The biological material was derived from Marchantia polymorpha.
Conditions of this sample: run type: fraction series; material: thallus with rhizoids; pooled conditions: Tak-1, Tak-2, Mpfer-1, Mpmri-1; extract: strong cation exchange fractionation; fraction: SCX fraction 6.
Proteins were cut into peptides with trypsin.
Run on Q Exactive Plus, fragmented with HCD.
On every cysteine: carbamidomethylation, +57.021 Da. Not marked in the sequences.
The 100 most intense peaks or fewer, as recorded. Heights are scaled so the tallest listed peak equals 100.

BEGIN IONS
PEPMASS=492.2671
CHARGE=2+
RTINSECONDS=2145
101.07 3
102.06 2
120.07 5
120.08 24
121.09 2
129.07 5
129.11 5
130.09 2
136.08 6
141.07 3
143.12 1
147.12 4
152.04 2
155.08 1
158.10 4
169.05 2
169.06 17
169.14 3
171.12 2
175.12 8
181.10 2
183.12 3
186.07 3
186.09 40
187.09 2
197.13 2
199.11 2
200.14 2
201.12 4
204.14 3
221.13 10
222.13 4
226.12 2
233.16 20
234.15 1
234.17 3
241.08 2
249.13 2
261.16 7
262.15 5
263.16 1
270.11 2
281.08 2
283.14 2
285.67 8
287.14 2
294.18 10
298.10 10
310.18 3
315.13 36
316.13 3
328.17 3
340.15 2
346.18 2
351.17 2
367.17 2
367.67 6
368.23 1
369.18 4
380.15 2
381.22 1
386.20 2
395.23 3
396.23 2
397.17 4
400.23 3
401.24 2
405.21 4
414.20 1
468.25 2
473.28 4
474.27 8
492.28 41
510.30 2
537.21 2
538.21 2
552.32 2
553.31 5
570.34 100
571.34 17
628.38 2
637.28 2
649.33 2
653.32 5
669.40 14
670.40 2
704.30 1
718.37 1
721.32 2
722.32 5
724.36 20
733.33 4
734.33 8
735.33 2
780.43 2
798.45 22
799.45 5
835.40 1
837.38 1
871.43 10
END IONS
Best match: GQEVPGAGLR [99%]
PTMs: none | Molecular formula: C41H70N14O14 | Monoisotopic mass: 982.5196 Da | Cleavages seen: 4 of 9 | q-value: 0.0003 | Observed mass: 982.520 Da
Fragment ions:
mz,ion
285.67,y6 2+
287.14,a3
298.10,b3-NH3
315.13,b3
316.13,b3 M+1
386.20,a4
396.23,PGAGL internal
397.17,b4-NH3
414.20,b4
473.28,y5
553.31,y6-NH3
570.34,y6
571.34,y6 M+1
669.40,y7
780.43,y8-H2O
798.45,y8
799.45,y8 M+1